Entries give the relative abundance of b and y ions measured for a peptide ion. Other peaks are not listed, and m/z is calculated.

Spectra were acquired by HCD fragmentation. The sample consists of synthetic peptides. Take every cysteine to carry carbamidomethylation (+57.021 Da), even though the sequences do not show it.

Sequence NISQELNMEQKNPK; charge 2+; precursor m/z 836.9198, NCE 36
147.113	20	y1
228.134	100	b2
244.166	81	y2
315.166	15	b3
358.208	38	y3
443.225	3	b4
486.303	24	y4
572.267	23	b5
614.362	25	y5
615.811	2	y10(2+)
679.840	3	y11(2+)
685.352	2	b6
723.356	12	y12(2+)
743.405	24	y6
874.445	25	y7
988.488	47	y8
1101.572	30	y9
1230.615	17	y10
1358.673	5	y11
1429.674	3	b12
1445.705	23	y12

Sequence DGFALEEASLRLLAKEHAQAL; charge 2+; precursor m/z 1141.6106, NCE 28
132.102	2	y1
391.161	8	b4
504.245	5	b5
539.294	27	y5
633.288	5	b6
668.336	24	y6
760.949	3	y14(2+)
762.330	5	b7
796.431	12	y7
825.470	7	y15(2+)
867.468	18	y8
872.467	4	b16(2+)
940.997	35	b17(2+)
946.534	8	y17(2+)
976.515	37	b18(2+)
982.052	6	y18(2+)
1040.545	56	b19(2+)
1076.063	100	b20(2+)
1084.097	64	y20(2+)
1093.636	7	y10
1415.753	7	b13
1486.790	5	b14

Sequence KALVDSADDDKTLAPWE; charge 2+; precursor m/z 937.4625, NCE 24
200.139	2	b2
313.223	4	b3
334.140	7	y2
412.292	8	b4
431.193	100	y3
502.230	17	y4
527.319	10	b5
614.351	2	b6
615.314	2	y5
685.388	3	b7
686.851	1	b13(2+)
716.361	2	y6
722.370	5	b14(2+)
770.896	8	b15(2+)
800.415	4	b8
844.456	3	y7
863.936	20	b16(2+)
915.442	6	b9
959.483	4	y8
1030.469	4	b10
1074.510	2	y9
1158.564	2	b11
1189.537	2	y10
1347.606	3	y12
1372.695	6	b13
1443.733	28	b14
1462.633	2	y13

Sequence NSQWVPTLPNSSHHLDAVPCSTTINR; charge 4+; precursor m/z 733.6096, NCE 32
175.119	5	y1
202.082	9	b2
289.162	3	y2
330.141	29	b3
402.246	4	y3
474.732	100	y8(2+)
503.294	11	y4
516.220	27	b4
604.341	15	y5
615.289	17	b5
691.373	44	y6
742.370	4	y13(2+)
773.050	6	y21(3+)
851.404	26	y7
854.415	2	y15(2+)
926.473	3	b8
942.953	3	b17(2+)
948.457	97	y8
954.953	1	y17(2+)
992.487	3	b18(2+)
1003.479	24	y18(2+)
1047.525	2	y9
1060.021	3	y19(2+)
1110.545	3	y20(2+)
1118.562	3	y10
1159.071	15	y21(2+)
1233.589	5	y11
1346.673	4	y12
1483.732	2	y13

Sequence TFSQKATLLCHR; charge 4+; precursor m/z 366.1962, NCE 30
156.593	3	y2(2+)
175.119	40	y1
236.608	9	y3(2+)
249.123	6	b2
293.150	13	y4(2+)
312.178	30	y2
349.692	7	y5(2+)
400.216	12	y6(2+)
405.221	6	y10(3+)
435.734	7	y7(2+)
472.209	100	y3
499.782	22	y8(2+)
585.293	67	y4
607.327	7	y10(2+)
663.346	6	b6
698.377	18	y5
799.424	27	y6
870.461	20	y7
998.556	3	y8

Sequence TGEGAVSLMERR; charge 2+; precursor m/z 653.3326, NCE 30
159.076	27	b2
175.119	65	y1
288.119	9	b3
331.220	71	y2
345.140	5	b4
416.178	17	b5
445.747	5	y7(2+)
509.777	100	y9(2+)
515.246	6	b6
602.809	20	y11(2+)
791.419	18	y6
890.488	19	y7
975.445	8	b10
1018.546	8	y9
1131.546	23	b11

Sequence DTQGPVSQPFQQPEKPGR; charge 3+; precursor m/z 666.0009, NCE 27
175.119	1	y1
217.082	12	b2
229.148	1	y4(2+)
232.140	1	y2
329.193	15	y3
342.195	3	y6(2+)
345.140	5	b3
402.162	16	b4
457.288	5	y4
470.254	2	y8(2+)
499.215	1	b5
543.788	2	y9(2+)
586.331	1	y5
592.315	56	y10(2+)
598.283	3	b6
656.344	9	y11(2+)
683.383	21	y6
685.315	1	b7
699.860	45	y12(2+)
749.394	6	y13(2+)
797.920	69	y14(2+)
811.442	6	y7
813.374	1	b8
826.431	100	y15(2+)
890.460	10	y16(2+)
939.501	3	y8
1086.569	1	y9
1183.622	18	y10
1311.680	1	y11
1398.712	2	y12